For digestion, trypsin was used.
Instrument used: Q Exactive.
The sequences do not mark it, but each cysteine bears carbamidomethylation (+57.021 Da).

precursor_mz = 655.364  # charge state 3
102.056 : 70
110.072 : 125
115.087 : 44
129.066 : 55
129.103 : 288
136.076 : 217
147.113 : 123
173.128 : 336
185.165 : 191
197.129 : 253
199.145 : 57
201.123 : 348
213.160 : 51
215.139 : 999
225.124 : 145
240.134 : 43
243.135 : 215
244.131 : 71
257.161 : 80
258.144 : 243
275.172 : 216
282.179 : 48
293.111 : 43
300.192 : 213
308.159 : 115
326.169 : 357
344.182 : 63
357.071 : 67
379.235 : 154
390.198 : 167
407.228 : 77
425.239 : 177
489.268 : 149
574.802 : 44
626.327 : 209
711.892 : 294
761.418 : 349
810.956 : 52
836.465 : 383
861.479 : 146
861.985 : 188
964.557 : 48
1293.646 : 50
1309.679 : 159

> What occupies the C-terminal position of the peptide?
Lysine (K)

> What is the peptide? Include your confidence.
EITVVISNGSKPIHVDQK [0.99]

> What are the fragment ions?
215.139 a2, 836.465 y7, 326.169 b3-H2O, 761.418 y14^2, 201.123 int(TV), 173.128 int(TV-CO), 711.892 y13^2, 129.103 y1-H2O, 258.144 y2-NH3, 275.172 y2, 243.135 b2, 300.192 int(TVV), 626.327 y5, 185.165 int(VI-CO), 861.985 y16^2+i, 425.239 b4-H2O, 390.198 y3, 1309.679 y12, 489.268 y4, 861.479 y16^2, 225.124 b2-H2O, 110.072 imm H, 147.113 y1, 257.161 y2-H2O, 102.056 a1, 344.182 b3, 199.145 int(VV), 810.956 y15^2, 213.160 int(VI), 964.557 y8, 282.179 int(TVV-H2O)